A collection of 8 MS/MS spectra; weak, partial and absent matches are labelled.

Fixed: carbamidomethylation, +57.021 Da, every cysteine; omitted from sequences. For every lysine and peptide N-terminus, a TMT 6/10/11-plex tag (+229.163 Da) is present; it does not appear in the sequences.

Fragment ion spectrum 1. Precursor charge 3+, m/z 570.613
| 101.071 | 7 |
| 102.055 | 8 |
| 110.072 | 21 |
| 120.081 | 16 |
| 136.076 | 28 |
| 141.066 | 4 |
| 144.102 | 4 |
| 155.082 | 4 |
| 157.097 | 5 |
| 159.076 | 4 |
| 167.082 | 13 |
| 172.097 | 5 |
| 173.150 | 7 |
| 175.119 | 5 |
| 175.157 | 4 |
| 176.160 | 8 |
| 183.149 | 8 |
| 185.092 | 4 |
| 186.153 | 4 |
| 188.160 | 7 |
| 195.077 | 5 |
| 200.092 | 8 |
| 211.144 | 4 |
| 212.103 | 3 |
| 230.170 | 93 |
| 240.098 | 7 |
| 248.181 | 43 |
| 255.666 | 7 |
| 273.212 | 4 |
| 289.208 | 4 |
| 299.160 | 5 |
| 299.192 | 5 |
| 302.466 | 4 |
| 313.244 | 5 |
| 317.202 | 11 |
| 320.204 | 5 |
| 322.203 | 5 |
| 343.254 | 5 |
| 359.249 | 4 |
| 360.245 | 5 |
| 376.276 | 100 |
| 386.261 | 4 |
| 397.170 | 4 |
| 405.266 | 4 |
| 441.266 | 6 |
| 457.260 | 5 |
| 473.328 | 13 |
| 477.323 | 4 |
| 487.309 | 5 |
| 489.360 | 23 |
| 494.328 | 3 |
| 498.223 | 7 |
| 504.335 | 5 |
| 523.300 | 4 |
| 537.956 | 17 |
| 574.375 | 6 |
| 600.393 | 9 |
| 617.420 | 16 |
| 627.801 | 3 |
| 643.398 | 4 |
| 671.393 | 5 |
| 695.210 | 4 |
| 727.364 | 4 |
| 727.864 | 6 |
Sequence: unidentified

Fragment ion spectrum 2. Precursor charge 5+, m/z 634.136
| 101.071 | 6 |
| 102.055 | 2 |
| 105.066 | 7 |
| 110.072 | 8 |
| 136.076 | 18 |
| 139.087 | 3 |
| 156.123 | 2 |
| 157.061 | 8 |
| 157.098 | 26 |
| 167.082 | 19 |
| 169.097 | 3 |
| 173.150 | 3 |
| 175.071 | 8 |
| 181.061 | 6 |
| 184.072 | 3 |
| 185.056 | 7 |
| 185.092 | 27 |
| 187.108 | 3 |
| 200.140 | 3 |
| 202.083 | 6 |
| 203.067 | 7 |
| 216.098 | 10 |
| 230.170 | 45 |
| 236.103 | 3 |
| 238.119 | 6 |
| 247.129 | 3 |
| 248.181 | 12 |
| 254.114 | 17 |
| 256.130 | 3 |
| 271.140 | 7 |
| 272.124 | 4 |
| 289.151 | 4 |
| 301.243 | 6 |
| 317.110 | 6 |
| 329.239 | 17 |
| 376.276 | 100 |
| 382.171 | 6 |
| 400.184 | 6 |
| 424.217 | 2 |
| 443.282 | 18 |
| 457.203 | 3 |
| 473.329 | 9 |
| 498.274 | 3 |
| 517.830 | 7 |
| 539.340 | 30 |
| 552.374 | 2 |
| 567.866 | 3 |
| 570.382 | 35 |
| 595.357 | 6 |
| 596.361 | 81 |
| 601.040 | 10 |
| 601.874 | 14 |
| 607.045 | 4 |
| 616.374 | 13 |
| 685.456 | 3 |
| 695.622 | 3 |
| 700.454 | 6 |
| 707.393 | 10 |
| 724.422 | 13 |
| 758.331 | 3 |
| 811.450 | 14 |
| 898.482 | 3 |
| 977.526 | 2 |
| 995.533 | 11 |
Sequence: unknown

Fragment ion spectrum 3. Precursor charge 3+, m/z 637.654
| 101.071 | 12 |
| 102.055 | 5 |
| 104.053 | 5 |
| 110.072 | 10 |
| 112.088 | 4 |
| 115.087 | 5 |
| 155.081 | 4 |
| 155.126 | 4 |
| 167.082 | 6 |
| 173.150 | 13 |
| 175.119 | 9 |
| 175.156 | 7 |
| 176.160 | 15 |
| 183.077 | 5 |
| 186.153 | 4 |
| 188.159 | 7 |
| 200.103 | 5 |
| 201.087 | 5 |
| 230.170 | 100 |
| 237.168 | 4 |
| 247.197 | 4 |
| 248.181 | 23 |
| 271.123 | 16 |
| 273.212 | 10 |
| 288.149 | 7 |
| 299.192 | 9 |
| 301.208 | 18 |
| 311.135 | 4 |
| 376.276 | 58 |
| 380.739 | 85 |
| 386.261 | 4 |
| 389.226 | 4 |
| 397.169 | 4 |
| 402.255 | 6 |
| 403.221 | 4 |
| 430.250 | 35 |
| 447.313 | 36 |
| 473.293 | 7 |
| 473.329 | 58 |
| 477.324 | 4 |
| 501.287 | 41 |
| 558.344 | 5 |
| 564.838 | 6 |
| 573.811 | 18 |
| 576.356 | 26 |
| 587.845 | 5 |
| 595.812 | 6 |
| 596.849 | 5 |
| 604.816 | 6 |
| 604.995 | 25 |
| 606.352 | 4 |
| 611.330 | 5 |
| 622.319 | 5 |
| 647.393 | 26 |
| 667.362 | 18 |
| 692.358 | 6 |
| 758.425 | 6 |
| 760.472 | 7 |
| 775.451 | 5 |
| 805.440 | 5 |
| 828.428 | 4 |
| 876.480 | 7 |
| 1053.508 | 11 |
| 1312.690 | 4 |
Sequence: AEAPS[+79.9663]PSSDMRPK [almost certain]
Peak assignments:
| 101.071 | 12 | ?
| 102.055 | 5 | imm(E)
| 104.053 | 5 | imm(M)
| 110.072 | 10 | ?
| 112.088 | 4 | imm(R-NH3)
| 115.087 | 5 | ?
| 155.081 | 4 | ?
| 155.126 | 4 | ?
| 167.082 | 6 | ?
| 173.150 | 13 | ?
| 175.119 | 9 | ?
| 175.156 | 7 | ?
| 176.160 | 15 | ?
| 183.077 | 5 | int(EA-H2O)
| 186.153 | 4 | ?
| 188.159 | 7 | ?
| 200.103 | 5 | ?
| 201.087 | 5 | int(EA)
| 230.170 | 100 | intact tag
| 237.168 | 4 | y2++
| 247.197 | 4 | ?
| 248.181 | 23 | ?
| 271.123 | 16 | ?
| 273.212 | 10 | a1
| 288.149 | 7 | int(MR)
| 299.192 | 9 | ?
| 301.208 | 18 | b1
| 311.135 | 4 | ?
| 376.276 | 58 | y1
| 380.739 | 85 | y4++
| 386.261 | 4 | ?
| 389.226 | 4 | ?
| 397.169 | 4 | ?
| 402.255 | 6 | a2
| 403.221 | 4 | ?
| 430.250 | 35 | b2
| 447.313 | 36 | ?
| 473.293 | 7 | a3
| 473.329 | 58 | y2
| 477.324 | 4 | ?
| 501.287 | 41 | b3
| 558.344 | 5 | ?
| 564.838 | 6 | ?
| 573.811 | 18 | y8++
| 576.356 | 26 | ?
| 587.845 | 5 | ?
| 595.812 | 6 | ?
| 596.849 | 5 | ?
| 604.816 | 6 | ?
| 604.995 | 25 | p-H3PO4+++
| 606.352 | 4 | ?
| 611.330 | 5 | ?
| 622.319 | 5 | ?
| 647.393 | 26 | ?
| 667.362 | 18 | b5-H3PO4
| 692.358 | 6 | ?
| 758.425 | 6 | ?
| 760.472 | 7 | y4
| 775.451 | 5 | ?
| 805.440 | 5 | ?
| 828.428 | 4 | ?
| 876.480 | 7 | ?
| 1053.508 | 11 | b9-H3PO4
| 1312.690 | 4 | y10-H3PO4

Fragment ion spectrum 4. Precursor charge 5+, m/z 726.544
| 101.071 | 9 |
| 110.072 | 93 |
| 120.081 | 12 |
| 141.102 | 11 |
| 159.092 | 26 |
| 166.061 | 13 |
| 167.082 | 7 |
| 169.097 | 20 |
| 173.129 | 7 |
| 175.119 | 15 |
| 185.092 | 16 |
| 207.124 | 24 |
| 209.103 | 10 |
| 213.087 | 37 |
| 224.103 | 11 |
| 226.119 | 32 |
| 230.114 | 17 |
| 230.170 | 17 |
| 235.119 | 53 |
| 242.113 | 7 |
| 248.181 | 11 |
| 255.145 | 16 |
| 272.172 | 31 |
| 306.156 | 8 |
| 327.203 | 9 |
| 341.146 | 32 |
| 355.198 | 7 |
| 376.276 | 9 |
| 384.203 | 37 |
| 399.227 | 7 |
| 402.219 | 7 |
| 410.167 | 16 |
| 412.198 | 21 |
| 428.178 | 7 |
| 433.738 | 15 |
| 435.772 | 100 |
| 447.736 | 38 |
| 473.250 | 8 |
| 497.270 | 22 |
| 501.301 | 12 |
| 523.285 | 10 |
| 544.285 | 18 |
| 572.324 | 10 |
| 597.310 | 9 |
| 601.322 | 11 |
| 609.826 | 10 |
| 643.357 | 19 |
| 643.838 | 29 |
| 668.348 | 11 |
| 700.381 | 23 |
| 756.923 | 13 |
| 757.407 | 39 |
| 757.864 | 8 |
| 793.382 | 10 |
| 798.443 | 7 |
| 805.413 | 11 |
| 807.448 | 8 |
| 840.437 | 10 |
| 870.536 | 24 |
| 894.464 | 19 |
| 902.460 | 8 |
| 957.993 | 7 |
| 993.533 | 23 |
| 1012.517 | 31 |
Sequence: no reliable match

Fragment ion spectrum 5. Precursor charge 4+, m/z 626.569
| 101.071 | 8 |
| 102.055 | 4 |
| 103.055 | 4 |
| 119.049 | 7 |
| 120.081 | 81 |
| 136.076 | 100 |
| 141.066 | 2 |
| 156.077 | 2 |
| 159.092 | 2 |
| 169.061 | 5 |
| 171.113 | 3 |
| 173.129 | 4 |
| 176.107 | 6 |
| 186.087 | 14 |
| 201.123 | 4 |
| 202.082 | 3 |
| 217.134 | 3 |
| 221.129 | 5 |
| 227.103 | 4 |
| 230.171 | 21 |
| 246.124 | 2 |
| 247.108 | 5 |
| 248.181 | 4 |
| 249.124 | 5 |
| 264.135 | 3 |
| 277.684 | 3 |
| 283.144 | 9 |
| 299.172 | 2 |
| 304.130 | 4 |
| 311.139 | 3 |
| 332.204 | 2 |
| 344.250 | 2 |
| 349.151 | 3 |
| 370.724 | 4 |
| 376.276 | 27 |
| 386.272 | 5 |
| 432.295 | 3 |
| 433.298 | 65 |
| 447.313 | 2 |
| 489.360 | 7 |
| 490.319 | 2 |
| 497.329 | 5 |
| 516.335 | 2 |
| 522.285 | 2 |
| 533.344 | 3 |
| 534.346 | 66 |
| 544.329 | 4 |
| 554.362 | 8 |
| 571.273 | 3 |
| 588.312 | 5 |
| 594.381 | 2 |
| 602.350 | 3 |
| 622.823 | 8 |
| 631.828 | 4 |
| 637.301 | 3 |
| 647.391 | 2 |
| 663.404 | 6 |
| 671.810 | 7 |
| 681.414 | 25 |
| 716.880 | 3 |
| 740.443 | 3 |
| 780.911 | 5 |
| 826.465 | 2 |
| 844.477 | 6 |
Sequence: none found

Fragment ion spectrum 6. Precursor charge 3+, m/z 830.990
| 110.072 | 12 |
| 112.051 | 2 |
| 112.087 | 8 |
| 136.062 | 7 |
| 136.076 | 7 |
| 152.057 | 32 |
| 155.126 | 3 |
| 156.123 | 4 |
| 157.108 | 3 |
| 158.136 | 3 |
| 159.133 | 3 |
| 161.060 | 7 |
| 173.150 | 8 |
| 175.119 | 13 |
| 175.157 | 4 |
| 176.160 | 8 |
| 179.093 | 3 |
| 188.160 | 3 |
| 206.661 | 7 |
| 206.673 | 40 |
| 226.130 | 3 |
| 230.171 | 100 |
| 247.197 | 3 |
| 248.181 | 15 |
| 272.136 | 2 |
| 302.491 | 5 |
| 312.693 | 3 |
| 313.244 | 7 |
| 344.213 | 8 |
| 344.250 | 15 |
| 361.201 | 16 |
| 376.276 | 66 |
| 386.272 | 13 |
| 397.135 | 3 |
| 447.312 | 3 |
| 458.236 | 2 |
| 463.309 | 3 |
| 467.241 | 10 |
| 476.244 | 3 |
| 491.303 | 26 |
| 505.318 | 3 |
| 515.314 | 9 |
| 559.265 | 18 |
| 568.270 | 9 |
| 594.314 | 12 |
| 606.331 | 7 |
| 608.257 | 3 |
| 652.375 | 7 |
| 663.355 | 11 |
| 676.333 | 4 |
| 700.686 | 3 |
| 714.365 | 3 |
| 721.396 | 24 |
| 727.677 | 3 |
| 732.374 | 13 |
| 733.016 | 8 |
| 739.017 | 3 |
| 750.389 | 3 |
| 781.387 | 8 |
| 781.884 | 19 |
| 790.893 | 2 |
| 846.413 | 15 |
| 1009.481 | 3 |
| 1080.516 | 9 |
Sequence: REHS[+79.9663]PDS[+79.9663]DAYNS[+79.9663]GDDK [almost certain]
Peak assignments:
| 110.072 | 12 | imm(H)
| 112.051 | 2 | ?
| 112.087 | 8 | imm(R-NH3)
| 136.062 | 7 | ?
| 136.076 | 7 | imm(Y)
| 152.057 | 32 | ?
| 155.126 | 3 | ?
| 156.123 | 4 | ?
| 157.108 | 3 | ?
| 158.136 | 3 | ?
| 159.133 | 3 | ?
| 161.060 | 7 | ?
| 173.150 | 8 | ?
| 175.119 | 13 | ?
| 175.157 | 4 | ?
| 176.160 | 8 | ?
| 179.093 | 3 | ?
| 188.160 | 3 | ?
| 206.661 | 7 | ?
| 206.673 | 40 | ?
| 226.130 | 3 | ?
| 230.171 | 100 | intact tag
| 247.197 | 3 | ?
| 248.181 | 15 | ?
| 272.136 | 2 | ?
| 302.491 | 5 | ?
| 312.693 | 3 | ?
| 313.244 | 7 | ?
| 344.213 | 8 | ?
| 344.250 | 15 | ?
| 361.201 | 16 | b4-H3PO4++
| 376.276 | 66 | y1
| 386.272 | 13 | b1
| 397.135 | 3 | ?
| 447.312 | 3 | ?
| 458.236 | 2 | ?
| 463.309 | 3 | ?
| 467.241 | 10 | b6-H3PO4++
| 476.244 | 3 | ?
| 491.303 | 26 | y2
| 505.318 | 3 | ?
| 515.314 | 9 | b2
| 559.265 | 18 | ?
| 568.270 | 9 | ?
| 594.314 | 12 | ?
| 606.331 | 7 | y3
| 608.257 | 3 | b8-H3PO4++
| 652.375 | 7 | b3
| 663.355 | 11 | y4
| 676.333 | 4 | ?
| 700.686 | 3 | ?
| 714.365 | 3 | ?
| 721.396 | 24 | b4-H3PO4
| 727.677 | 3 | ?
| 732.374 | 13 | y5-H3PO4
| 733.016 | 8 | ?
| 739.017 | 3 | ?
| 750.389 | 3 | ?
| 781.387 | 8 | ?
| 781.884 | 19 | ?
| 790.893 | 2 | ?
| 846.413 | 15 | y6-H3PO4
| 1009.481 | 3 | y7-H3PO4
| 1080.516 | 9 | y8-H3PO4

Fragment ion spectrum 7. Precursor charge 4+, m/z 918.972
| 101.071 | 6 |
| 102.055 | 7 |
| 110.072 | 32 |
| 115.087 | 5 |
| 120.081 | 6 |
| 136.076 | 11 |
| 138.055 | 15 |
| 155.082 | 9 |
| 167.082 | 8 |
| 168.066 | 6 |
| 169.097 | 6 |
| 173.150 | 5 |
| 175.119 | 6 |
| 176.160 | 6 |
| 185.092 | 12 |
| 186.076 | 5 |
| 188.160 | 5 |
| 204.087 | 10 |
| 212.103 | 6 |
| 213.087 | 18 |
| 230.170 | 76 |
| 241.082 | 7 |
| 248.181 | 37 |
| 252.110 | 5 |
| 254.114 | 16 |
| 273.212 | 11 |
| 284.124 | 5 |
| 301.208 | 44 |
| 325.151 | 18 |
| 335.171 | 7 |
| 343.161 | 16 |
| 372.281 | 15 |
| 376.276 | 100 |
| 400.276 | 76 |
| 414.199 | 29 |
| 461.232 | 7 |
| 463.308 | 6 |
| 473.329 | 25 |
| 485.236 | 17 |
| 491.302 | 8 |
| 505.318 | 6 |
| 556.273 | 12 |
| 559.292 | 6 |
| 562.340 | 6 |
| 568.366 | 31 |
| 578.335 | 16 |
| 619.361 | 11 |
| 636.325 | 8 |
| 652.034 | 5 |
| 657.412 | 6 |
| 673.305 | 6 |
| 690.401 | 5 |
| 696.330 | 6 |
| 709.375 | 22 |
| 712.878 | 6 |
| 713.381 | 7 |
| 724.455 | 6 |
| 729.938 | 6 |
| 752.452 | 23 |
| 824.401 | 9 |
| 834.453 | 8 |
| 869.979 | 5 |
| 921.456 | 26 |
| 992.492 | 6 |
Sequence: unidentified

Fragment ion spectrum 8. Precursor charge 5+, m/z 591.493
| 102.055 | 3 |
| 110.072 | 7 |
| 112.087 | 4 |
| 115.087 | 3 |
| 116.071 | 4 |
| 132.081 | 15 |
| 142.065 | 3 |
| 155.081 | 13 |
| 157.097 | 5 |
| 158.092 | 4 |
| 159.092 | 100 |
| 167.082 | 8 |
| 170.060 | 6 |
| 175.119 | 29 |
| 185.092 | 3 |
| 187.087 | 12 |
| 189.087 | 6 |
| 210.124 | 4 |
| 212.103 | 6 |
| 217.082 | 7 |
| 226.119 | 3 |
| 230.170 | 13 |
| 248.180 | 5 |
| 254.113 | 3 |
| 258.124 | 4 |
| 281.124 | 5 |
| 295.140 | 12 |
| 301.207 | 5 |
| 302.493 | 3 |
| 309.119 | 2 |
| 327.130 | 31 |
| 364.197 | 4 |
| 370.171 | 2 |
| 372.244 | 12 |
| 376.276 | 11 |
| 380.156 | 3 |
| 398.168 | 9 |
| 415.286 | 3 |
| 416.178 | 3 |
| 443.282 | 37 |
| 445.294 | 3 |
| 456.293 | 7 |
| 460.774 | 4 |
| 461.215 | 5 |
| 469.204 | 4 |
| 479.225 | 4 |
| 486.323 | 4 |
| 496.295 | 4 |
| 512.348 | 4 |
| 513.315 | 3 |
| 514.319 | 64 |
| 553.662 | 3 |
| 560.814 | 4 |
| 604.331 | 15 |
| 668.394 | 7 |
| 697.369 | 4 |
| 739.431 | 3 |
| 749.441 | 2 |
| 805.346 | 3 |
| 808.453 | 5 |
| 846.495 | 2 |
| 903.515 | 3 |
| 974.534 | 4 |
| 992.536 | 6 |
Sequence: not identified

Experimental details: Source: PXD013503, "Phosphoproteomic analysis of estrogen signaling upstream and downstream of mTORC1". Taxon: Homo sapiens. Spectra were acquired on Q Exactive.